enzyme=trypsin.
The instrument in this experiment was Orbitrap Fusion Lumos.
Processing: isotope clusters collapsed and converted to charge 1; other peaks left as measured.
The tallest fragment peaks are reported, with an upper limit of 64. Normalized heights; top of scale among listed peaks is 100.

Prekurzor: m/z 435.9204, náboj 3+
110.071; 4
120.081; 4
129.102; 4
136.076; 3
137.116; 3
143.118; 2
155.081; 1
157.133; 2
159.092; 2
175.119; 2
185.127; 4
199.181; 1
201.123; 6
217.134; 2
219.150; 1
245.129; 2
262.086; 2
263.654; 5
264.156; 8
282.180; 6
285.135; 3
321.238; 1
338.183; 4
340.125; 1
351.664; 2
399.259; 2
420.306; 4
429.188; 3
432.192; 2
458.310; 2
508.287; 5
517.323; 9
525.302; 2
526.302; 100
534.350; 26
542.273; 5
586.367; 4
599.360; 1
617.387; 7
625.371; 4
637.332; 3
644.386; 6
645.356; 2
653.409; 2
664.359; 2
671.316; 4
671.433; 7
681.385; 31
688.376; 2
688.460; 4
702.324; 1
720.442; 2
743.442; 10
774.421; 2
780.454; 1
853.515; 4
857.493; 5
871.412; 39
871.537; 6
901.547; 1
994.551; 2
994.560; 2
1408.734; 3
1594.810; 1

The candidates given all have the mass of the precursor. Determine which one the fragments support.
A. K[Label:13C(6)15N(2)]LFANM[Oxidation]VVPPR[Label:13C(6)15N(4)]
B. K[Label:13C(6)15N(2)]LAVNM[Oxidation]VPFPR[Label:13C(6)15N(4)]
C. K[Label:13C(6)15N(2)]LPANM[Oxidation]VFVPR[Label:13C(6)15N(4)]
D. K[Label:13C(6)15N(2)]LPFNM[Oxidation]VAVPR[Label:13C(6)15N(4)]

Option B. The matched b and y ions number 2 for A, 10 for B, 3 for C and 2 for D.

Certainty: high
Fragment assignments: 526.302 [y4], 681.385 [b6], 534.350 [b5], 517.323 [b5-NH3], 617.387 [b6-CH4SO], 282.180 [y2], 508.287 [y4-H2O], 263.654 [y4^2], 625.371 [y5], 185.127 [y1], 420.306 [b4], 120.081 [immonium F], 217.134 [int. PF-CO], 245.129 [int. PF], 664.359 [b6-NH3], 262.086 [int. NM[Oxidation]], 432.192 [int. AVNM[Oxidation]], 321.238 [b3], 780.454 [b7]